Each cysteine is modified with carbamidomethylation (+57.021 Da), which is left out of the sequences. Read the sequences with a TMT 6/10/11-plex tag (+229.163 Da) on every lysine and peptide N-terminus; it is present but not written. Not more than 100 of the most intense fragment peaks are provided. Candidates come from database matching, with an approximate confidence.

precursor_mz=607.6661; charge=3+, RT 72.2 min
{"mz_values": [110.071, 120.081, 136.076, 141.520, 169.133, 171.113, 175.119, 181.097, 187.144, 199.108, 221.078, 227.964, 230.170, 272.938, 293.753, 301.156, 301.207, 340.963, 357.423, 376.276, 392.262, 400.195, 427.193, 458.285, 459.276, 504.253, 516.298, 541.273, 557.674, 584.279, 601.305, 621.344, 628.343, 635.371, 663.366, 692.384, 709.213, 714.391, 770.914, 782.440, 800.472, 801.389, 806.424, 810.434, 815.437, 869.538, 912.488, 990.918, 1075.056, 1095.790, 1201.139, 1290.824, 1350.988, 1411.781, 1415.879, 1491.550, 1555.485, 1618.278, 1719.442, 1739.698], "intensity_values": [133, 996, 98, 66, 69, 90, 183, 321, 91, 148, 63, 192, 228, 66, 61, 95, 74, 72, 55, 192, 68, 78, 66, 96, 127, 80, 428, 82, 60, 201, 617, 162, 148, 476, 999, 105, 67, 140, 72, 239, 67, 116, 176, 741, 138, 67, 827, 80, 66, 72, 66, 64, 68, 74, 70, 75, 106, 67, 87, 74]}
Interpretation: AASGFFVPTLPSNQR
Confidence: 99%
Modifications: only the fixed ones
Mass error: -1.0 ppm
Cleavages seen: 11 of 14
Protein match: Polyadenylate-binding protein (pAbp, P21187)
Residues: 396-410
Species: Drosophila melanogaster
Precursor neutral mass: 1819.976 Da
Specificity: one end was not made by the enzyme
Order not shown by the fragments: A2-S3, S12-Q14
Annotated peaks: 175.119: y(1)+; 504.253: y(4)+; 601.305: y(5)+; 301.156: y(5)++; 714.391: y(6)+; 815.437: y(7)+; 912.488: y(8)+; 301.207: b(1)+; 459.276: b(3)+; 516.298: b(4)+; 663.366: b(5)+; 810.434: b(6)+; 400.195: y(3)-NH3+; 584.279: y(5)-NH3+; 635.371: a(5)+; 782.440: a(6)+; 171.113: PT-CO internal; 181.097: PT-H2O internal; 199.108: PT internal; 427.193: PSNQ internal; 120.081: immonium F; 230.170: tag ion

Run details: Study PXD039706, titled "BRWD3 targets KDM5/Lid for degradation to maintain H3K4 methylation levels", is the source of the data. Species sampled: Drosophila melanogaster. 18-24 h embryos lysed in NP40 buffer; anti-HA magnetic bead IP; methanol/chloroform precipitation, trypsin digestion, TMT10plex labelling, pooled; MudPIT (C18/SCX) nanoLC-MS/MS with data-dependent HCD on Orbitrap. Experimental condition: material: embryos; time: 18-24 h after egg laying; extract: anti-HA immunoprecipitation; mixed conditions: BRWD3-HA IP and Oregon-R control IP, 3 replicates each. The digestion used trypsin. The instrument was Orbitrap Fusion, and the fragmentation method was HCD.